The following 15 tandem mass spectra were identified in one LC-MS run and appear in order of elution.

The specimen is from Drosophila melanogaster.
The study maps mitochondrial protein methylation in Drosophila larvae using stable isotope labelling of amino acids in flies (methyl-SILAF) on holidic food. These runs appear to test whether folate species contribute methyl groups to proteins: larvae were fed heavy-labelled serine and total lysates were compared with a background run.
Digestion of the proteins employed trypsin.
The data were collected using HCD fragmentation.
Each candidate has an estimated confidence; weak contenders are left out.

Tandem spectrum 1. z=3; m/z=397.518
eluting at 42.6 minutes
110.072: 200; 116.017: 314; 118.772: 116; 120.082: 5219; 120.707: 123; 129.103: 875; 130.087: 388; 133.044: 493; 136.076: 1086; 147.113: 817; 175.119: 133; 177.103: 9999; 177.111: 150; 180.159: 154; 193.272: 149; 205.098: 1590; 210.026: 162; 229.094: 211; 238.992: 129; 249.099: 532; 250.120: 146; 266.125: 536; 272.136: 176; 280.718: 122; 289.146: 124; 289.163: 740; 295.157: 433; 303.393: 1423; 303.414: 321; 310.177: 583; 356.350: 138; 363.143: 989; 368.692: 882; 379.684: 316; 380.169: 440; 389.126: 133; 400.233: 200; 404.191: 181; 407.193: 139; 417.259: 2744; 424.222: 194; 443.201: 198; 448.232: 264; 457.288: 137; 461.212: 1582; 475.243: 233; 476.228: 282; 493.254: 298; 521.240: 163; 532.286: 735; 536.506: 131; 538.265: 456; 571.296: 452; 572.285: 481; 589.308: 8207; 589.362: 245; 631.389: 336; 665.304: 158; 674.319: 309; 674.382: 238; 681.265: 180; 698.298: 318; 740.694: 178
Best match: QHNLC[+57.0215]NNYK
How sure: 99%
Other contenders: none
Mods: carbamidomethylation on C5
Share of listed intensity explained: 19%
Taxon: Drosophila melanogaster
Order not shown by the fragments: Q1-H2
Matched peaks:
136.076 immonium Y
363.143 b3-NH3
129.103 y1-H2O
147.113 y1
310.177 y2
266.125 b2
249.099 b2-NH3
133.044 immonium C(cam)
538.265 y4
380.169 b3
130.087 y1-NH3
698.298 y5
493.254 b4
476.228 b4-NH3
475.243 b4-H2O
110.072 immonium H
424.222 y3
681.265 y5-NH3
521.240 y4-NH3
407.193 y3-NH3

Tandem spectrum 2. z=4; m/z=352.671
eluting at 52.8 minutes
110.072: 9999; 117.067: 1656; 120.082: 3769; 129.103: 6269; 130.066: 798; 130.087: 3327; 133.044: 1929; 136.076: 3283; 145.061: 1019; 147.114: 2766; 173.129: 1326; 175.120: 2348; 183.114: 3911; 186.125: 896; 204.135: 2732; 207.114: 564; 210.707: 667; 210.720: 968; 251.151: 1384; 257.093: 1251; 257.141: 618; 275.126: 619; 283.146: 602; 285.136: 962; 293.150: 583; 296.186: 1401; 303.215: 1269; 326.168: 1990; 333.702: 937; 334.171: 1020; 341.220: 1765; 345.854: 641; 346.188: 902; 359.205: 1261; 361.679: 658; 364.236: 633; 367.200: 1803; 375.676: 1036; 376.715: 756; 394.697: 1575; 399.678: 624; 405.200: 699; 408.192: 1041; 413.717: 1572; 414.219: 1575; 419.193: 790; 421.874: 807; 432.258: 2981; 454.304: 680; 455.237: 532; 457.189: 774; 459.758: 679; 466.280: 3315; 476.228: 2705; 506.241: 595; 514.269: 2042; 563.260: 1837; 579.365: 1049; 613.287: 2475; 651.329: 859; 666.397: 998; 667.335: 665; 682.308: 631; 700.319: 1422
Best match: GSFRGDHHFYGK
How sure: 99%
Other contenders: none
Mods: none
Share of listed intensity explained: 46%
Order not shown by the fragments: G1-S2, F3-D6
Matched peaks:
110.072 immonium H
129.103 y1-H2O
120.082 immonium F
130.087 y1-NH3
136.076 immonium Y
147.114 y1
204.135 y2
476.228 internal FRGD
514.269 y4
326.168 y5^2+
367.200 y3
117.067 a2
394.697 y6^2+
145.061 b2
186.125 y2-H2O
651.329 y5
421.874 y10^3+

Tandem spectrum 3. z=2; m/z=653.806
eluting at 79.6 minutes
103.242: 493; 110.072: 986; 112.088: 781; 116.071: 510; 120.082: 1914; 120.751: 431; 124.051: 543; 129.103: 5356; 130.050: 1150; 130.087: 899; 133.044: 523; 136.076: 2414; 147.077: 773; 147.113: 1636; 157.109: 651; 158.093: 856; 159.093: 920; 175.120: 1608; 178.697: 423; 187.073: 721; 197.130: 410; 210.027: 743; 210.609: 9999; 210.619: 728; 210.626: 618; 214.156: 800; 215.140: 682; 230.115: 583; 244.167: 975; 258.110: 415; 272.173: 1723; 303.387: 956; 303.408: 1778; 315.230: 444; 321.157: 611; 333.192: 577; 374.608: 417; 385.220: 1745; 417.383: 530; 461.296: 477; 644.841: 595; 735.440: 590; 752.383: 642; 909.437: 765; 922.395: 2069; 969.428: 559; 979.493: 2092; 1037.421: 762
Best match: RIDGFYGC[+57.0215]YR
How sure: 99%
Other contenders: none
Mods: carbamidomethylation on C8
Share of listed intensity explained: 27%
Taxon: Drosophila melanogaster
Order not shown by the fragments: R1-I2, G4-Y6, G7-C8
Matched peaks:
136.076 immonium Y
922.395 y7
120.082 immonium F
385.220 b3
175.120 y1
158.093 y1-NH3
112.088 immonium R-NH3
1037.421 y8
157.109 y1-H2O
752.383 b6
321.157 y2-NH3
969.428 b8
133.044 immonium C(cam)

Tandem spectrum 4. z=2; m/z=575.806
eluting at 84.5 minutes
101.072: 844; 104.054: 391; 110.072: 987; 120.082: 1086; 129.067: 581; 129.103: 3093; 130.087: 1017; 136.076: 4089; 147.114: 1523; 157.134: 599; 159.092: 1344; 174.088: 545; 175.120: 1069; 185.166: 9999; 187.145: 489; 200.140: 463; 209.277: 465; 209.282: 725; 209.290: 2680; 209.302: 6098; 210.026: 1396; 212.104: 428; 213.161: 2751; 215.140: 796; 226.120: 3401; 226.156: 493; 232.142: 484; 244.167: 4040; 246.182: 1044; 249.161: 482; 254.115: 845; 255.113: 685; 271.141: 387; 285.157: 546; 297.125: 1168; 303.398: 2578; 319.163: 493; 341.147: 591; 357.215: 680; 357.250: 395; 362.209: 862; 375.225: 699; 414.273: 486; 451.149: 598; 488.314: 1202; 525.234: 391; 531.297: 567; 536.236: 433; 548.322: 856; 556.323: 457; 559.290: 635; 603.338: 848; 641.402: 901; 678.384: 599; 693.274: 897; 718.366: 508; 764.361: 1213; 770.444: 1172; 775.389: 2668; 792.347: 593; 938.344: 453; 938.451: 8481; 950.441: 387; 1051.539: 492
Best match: VIYGDDLEVK
How sure: 99%
Other contenders: none
Mods: none
Share of listed intensity explained: 45%
Taxon: Drosophila melanogaster
Order not shown by the fragments: none
Matched peaks:
185.166 a2
938.451 y8
136.076 immonium Y
129.103 y1-H2O
213.161 b2
775.389 y7
147.114 y1
488.314 y4
246.182 y2
130.087 y1-NH3
603.338 y5
375.225 y3
357.215 y3-H2O
451.149 internal YGDD
718.366 y6
1051.539 y9

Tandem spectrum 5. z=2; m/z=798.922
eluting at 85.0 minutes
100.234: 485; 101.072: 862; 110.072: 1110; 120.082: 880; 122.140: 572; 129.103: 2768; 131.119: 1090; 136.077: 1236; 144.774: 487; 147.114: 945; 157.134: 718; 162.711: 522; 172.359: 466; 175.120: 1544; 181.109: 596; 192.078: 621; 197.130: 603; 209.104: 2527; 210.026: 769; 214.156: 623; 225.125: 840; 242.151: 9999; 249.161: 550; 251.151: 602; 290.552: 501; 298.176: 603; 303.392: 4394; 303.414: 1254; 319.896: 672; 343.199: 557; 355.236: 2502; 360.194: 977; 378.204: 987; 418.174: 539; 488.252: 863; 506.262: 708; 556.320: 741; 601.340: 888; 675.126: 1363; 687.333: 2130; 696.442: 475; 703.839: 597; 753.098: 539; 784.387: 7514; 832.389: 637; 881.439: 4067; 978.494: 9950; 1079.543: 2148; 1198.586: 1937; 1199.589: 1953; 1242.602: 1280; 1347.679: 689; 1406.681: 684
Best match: LQIYTPPPPPSGSDK
How sure: 99%
Other contenders: none
Mods: none
Share of listed intensity explained: 60%
Order not shown by the fragments: L1-Q2, P9-D14
Matched peaks:
242.151 b2
978.494 y10
784.387 y8
881.439 y9
129.103 y1-H2O
355.236 b3
1079.543 y11
687.333 y7
1242.602 y12
136.077 immonium Y
378.204 internal IYT
360.194 internal IYT-H2O
147.114 y1
601.340 b5-H2O
101.072 immonium Q
225.125 b2-NH3
506.262 internal QIYT
214.156 a2

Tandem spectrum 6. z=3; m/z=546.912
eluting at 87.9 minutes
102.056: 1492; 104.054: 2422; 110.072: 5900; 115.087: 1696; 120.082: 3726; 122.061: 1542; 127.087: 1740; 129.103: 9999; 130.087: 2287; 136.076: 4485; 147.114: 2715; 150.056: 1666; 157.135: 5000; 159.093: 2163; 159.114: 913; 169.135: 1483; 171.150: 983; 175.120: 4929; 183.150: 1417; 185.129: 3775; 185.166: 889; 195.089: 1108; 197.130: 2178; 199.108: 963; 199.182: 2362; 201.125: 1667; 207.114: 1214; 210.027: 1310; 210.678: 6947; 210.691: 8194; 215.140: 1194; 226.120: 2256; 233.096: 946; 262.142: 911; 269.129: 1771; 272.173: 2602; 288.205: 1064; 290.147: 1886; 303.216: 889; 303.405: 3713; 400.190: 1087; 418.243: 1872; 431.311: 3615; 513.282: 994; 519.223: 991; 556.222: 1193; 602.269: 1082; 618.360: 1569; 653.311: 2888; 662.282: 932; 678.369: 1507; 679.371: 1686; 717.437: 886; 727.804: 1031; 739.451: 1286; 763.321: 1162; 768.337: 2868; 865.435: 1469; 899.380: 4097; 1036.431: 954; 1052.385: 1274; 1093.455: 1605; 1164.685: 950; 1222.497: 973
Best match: IAMTEGHMDSYMPR
How sure: 99%
Other contenders: none
Mods: none
Share of listed intensity explained: 33%
Taxon: Drosophila melanogaster
Order not shown by the fragments: S10-M12
Matched peaks:
110.072 immonium H
157.135 a2
175.120 y1
136.076 immonium Y
899.380 y7
185.129 b2
653.311 y5
768.337 y6
272.173 y2
104.054 immonium M
1093.455 y9
102.056 immonium E
763.321 y13^2+
727.804 y12^2+
1222.497 y10
1036.431 y8
662.282 y11^2+

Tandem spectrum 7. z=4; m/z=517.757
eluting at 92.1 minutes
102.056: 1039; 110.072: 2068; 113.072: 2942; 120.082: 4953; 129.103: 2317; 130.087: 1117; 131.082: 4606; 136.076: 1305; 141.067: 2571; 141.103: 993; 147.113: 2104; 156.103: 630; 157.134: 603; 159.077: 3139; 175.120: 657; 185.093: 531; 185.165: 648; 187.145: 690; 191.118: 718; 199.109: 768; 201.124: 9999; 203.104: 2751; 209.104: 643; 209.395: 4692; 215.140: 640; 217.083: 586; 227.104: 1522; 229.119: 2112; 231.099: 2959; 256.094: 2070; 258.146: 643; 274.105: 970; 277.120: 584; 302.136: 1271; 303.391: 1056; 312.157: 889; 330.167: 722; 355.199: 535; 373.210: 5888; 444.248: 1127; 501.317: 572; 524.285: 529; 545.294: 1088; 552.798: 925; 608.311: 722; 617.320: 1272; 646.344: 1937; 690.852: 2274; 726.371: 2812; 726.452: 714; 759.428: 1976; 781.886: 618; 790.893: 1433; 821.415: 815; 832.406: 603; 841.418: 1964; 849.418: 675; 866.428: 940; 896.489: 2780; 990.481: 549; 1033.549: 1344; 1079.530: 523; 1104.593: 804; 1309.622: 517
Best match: GTDITEAFEAHHLTTAPEK
How sure: 99%
Other contenders: none
Mods: none
Share of listed intensity explained: 81%
Taxon: Drosophila melanogaster
Order not shown by the fragments: G1-T2, P17-E18
Matched peaks:
201.124 internal DI-CO
373.210 y3
120.082 immonium F
131.082 a2
159.077 b2
231.099 internal TE
726.371 y13^2+
896.489 y8
203.104 internal TT
141.067 b2-H2O
129.103 y1-H2O
690.852 y12^2+
229.119 internal DI
147.113 y1
256.094 b3-H2O
110.072 immonium H
759.428 y7
841.418 y15^2+
646.344 y6
227.104 internal PE
790.893 y14^2+
1033.549 y9
617.320 y11^2+
302.136 internal TEA
444.248 y4
130.087 y1-NH3
545.294 y5
102.056 immonium E
274.105 b3
552.798 y10^2+
312.157 internal TDI-H2O
1104.593 y10
199.109 internal PE-CO
330.167 internal TDI
608.311 y11-H2O^2+
187.145 internal IT-CO
258.146 y2-H2O
209.104 internal AH
215.140 internal IT
781.886 y14-H2O^2+
832.406 y15-H2O^2+
217.083 internal TD
277.120 internal FE
355.199 y3-H2O
185.093 internal TT-H2O

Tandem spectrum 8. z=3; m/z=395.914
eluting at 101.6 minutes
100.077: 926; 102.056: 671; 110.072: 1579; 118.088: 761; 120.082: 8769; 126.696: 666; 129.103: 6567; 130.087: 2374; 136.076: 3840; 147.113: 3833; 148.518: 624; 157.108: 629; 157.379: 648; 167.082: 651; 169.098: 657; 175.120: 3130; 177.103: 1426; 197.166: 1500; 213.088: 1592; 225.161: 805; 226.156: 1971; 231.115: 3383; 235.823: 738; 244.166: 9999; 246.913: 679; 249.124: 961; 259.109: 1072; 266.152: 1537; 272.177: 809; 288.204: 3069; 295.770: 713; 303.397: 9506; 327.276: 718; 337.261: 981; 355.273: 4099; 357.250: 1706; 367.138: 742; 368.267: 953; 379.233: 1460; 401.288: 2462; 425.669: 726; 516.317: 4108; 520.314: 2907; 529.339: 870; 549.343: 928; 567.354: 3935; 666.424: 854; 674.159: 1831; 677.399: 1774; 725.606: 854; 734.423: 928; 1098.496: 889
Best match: KLIPDVYLPK
How sure: 99%
Other contenders: none
Mods: none
Share of listed intensity explained: 42%
Taxon: Drosophila melanogaster
Order not shown by the fragments: K1-I3
Matched peaks:
244.166 y2
129.103 y1-H2O
355.273 b3
567.354 b5
136.076 immonium Y
147.113 y1
520.314 y4
130.087 y1-NH3
226.156 y2-H2O
357.250 y3
337.261 b3-H2O
549.343 b5-H2O
734.423 y6
666.424 b6
225.161 b2-NH3
327.276 a3

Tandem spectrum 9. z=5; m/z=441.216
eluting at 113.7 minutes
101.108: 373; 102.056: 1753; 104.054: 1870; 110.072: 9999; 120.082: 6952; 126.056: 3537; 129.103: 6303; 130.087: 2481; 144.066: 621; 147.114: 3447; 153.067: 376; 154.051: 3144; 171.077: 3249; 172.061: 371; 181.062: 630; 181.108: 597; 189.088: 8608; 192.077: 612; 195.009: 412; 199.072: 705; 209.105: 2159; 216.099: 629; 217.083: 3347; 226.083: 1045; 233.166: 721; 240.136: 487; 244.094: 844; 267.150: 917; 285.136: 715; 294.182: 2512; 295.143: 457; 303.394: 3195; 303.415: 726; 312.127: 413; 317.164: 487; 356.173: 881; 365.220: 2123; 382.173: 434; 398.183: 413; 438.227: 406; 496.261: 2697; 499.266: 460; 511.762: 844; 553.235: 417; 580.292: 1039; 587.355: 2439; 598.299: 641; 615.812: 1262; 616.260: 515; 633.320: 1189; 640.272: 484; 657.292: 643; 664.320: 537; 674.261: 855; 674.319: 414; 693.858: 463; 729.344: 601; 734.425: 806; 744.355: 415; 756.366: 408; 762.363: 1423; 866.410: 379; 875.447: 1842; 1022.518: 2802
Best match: SENEKNNGVAHFLEHMAFK
How sure: 99%
Other contenders: none
Mods: none
Share of listed intensity explained: 70%
Taxon: Drosophila melanogaster
Order not shown by the fragments: S1-E2, N3-N7, G8-V9
Matched peaks:
110.072 immonium H
189.088 a2
120.082 immonium F
129.103 y1-H2O
147.114 y1
217.083 b2
1022.518 y8
496.261 y4
294.182 y2
130.087 y1-NH3
209.105 internal AH
365.220 y3
104.054 immonium M
875.447 y7
102.056 immonium E
762.363 y6
615.812 y10^2+
633.320 y5
226.083 internal EN-H2O
580.292 y9^2+
356.173 internal AHF
244.094 internal EN
511.762 y8^2+
285.136 internal HF
199.072 b2-H2O
216.099 internal EN-CO
181.108 internal AH-CO
317.164 y5^2+
693.858 y12^2+
744.355 y6-H2O
438.227 y7^2+
101.108 immonium K

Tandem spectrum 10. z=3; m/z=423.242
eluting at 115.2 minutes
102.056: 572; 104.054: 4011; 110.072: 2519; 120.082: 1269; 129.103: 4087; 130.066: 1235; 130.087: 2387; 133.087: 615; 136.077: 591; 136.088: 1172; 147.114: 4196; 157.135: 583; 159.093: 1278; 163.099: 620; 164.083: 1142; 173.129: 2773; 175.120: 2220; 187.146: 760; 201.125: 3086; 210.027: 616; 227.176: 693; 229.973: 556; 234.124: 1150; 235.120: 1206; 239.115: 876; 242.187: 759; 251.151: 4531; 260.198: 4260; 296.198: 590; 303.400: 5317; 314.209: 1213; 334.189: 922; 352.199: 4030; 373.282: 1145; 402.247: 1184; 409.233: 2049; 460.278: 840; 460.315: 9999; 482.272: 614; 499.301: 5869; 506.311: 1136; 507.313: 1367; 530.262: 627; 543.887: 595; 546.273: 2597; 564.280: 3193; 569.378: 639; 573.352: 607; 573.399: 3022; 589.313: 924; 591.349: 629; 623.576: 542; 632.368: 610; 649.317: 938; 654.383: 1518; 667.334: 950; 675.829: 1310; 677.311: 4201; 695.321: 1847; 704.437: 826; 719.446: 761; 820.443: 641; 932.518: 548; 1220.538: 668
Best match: LHTPDMISLLK
How sure: 99%
Other contenders: none
Mods: none
Share of listed intensity explained: 60%
Taxon: Drosophila melanogaster
Order not shown by the fragments: L1-H2, P4-D5
Matched peaks:
460.315 y4
251.151 b2
260.198 y2
677.311 b6-H2O
147.114 y1
129.103 y1-H2O
352.199 b3
104.054 immonium M
564.280 b5
201.125 internal IS
573.399 y5
173.129 internal IS-CO
546.273 b5-H2O
110.072 immonium H
130.087 y1-NH3
695.321 b6
314.209 internal ISL
373.282 y3
334.189 b3-H2O
239.115 internal HT
704.437 y6
187.146 y3^2+
242.187 y2-H2O
227.176 internal LL
296.198 internal ISL-H2O

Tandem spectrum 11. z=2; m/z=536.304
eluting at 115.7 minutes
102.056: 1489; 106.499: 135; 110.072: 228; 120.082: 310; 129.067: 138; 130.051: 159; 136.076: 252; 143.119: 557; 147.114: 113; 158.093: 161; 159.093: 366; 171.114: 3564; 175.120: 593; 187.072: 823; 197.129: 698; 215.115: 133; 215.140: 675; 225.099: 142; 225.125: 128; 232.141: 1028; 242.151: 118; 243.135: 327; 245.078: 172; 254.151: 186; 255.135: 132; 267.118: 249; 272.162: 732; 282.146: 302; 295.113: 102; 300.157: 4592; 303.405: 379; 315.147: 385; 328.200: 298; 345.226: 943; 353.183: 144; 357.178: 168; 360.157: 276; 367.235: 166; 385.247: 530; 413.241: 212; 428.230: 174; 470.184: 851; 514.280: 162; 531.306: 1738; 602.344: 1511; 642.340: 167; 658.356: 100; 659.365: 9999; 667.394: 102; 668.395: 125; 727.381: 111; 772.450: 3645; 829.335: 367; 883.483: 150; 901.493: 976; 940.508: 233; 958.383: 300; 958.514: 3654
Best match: LGEIGAWLGR
How sure: 99%
Other contenders: none
Mods: none
Share of listed intensity explained: 88%
Order not shown by the fragments: none
Matched peaks:
659.365 y6
300.157 b3
958.514 y9
772.450 y7
171.114 b2
531.306 y4
602.344 y5
102.056 immonium E
232.141 y2
901.493 y8
345.226 y3
187.072 internal GE
272.162 a3
215.140 internal EI-CO
175.120 y1
143.119 a2
385.247 a4
315.147 internal GAW
159.093 immonium W
243.135 internal EI
282.146 b3-H2O
328.200 y3-NH3
940.508 y9-H2O
413.241 b4
428.230 internal IGAW
357.178 internal GEIG
642.340 y6-NH3
514.280 y4-NH3
158.093 y1-NH3
883.483 y8-H2O
129.067 internal GA
215.115 y2-NH3
225.125 internal EI-H2O
242.151 internal IGA
727.381 b7

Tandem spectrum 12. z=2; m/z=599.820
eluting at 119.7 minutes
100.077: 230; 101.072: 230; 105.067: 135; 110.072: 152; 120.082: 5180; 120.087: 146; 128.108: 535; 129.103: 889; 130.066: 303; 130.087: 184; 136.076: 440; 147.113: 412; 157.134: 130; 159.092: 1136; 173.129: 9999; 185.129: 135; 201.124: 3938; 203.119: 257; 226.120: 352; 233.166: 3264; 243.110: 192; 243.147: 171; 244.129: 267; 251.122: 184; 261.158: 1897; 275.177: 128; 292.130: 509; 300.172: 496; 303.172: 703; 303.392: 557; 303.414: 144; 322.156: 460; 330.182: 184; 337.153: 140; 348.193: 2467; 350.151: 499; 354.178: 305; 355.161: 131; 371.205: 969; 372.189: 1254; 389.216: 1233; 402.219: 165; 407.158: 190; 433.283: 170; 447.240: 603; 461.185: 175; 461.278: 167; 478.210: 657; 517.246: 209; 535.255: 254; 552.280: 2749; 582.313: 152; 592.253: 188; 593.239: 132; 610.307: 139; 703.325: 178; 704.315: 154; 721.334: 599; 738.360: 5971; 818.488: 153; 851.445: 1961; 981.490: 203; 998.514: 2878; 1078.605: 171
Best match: SIFIWYQNK
How sure: 99%
Other contenders: none
Mods: none
Share of listed intensity explained: 84%
Order not shown by the fragments: S1-I2
Matched peaks:
173.129 a2
738.360 y5
120.082 immonium F
201.124 b2
998.514 y7
552.280 y4
348.193 b3
851.445 y6
261.158 y2
372.189 y3-NH3
389.216 y3
159.092 immonium W
371.205 y3-H2O
129.103 y1-H2O
478.210 internal WYQ
447.240 internal FIW
721.334 y5-NH3
292.130 internal YQ
350.151 internal WY
300.172 internal IW
322.156 internal WY-CO
136.076 immonium Y
147.113 y1
244.129 y2-NH3
535.255 y4-NH3
101.072 immonium Q
981.490 y7-NH3
243.110 internal QN
592.253 internal WYQN
130.087 y1-NH3
330.182 b3-H2O
243.147 y2-H2O
433.283 a4
461.278 b4
610.307 internal FIWY

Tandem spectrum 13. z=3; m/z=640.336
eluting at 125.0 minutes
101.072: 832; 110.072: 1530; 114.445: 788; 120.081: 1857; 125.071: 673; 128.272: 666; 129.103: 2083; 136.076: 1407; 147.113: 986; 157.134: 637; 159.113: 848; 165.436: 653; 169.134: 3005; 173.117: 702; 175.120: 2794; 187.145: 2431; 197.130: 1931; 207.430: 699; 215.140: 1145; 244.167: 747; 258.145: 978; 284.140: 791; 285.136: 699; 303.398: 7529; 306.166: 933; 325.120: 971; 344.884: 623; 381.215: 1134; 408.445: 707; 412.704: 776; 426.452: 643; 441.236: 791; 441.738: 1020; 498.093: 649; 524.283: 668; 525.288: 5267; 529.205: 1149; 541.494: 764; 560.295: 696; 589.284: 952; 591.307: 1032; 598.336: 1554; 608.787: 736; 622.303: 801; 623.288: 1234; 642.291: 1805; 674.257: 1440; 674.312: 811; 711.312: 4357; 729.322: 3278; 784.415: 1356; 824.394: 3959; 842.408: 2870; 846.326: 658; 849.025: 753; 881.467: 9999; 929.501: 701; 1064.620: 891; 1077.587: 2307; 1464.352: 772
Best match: HFDEISIPVPWGHISGK
How sure: 99%
Other contenders: none
Mods: none
Share of listed intensity explained: 52%
Taxon: Drosophila melanogaster
Order not shown by the fragments: H1-F2, D3-E4, P8-V9, G12-G16
Matched peaks:
881.467 y8
711.312 b6-H2O
824.394 b7-H2O
729.322 b6
169.134 internal PV-CO
842.408 b7
1077.587 y10
129.103 y1-H2O
197.130 internal PV
120.081 immonium F
642.291 b5
598.336 y6
110.072 immonium H
784.415 y7
529.205 b4
591.307 internal PWGHI
147.113 y1
258.145 internal ISG
284.140 internal PW
441.236 y8^2+
412.704 b7-H2O^2+
285.136 b2
524.283 y5-NH3

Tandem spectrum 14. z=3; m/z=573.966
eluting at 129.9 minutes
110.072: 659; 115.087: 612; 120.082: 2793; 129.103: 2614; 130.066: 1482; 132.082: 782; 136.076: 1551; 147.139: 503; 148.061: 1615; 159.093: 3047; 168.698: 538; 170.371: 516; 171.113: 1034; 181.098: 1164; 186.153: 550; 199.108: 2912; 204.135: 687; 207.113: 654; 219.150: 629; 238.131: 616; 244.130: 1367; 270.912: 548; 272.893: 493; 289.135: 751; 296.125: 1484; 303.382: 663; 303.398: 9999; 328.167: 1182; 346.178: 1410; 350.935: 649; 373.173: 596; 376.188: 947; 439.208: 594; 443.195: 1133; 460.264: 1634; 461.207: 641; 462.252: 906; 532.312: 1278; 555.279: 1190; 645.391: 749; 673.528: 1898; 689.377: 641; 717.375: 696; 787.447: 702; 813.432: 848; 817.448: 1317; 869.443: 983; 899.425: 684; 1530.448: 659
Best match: KFWPTGWGDLTNLGK
How sure: 90%
Other contenders: none
Mods: none
Share of listed intensity explained: 24%
Taxon: Drosophila melanogaster
Order not shown by the fragments: K1-W3, P4-G6, G8-D9, T11-L13, G14-K15
Matched peaks:
159.093 immonium W
120.082 immonium F
129.103 y1-H2O
817.448 y8
532.312 y5
462.252 b3
645.391 y6
717.375 b6
204.135 y2
689.377 a6

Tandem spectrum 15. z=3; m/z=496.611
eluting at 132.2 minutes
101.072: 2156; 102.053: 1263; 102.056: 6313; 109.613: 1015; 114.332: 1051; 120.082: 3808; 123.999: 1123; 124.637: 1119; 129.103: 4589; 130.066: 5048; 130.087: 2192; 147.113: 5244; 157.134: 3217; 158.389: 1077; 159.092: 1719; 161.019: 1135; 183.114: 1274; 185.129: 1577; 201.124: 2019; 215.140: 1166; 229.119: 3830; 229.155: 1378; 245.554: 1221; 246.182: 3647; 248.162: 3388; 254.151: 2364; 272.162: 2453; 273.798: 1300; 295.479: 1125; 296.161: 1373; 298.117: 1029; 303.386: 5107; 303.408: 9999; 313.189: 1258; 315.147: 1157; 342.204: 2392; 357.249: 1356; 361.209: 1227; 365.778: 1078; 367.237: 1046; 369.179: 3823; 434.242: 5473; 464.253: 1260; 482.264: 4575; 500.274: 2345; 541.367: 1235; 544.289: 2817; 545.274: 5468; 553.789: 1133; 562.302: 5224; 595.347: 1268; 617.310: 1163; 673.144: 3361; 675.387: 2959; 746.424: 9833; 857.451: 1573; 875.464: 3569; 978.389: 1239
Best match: LDLGTLEAIQWTK
How sure: 99%
Other contenders: none
Mods: none
Share of listed intensity explained: 60%
Order not shown by the fragments: L1-D2, G4-T5
Matched peaks:
746.424 y6
102.056 immonium E
434.242 y3
545.274 y4-NH3
147.113 y1
562.302 y4
129.103 y1-H2O
482.264 b5-H2O
229.119 b2
875.464 y7
248.162 y2
157.134 internal AI-CO
675.387 y5
544.289 y4-H2O
272.162 internal LGT
342.204 b3
254.151 internal LGT-H2O
500.274 b5
130.087 y1-NH3
101.072 immonium Q
201.124 a2
159.092 immonium W
185.129 internal AI
857.451 y7-H2O
595.347 b6-H2O
313.189 internal AIQ
215.140 internal TL
315.147 internal QW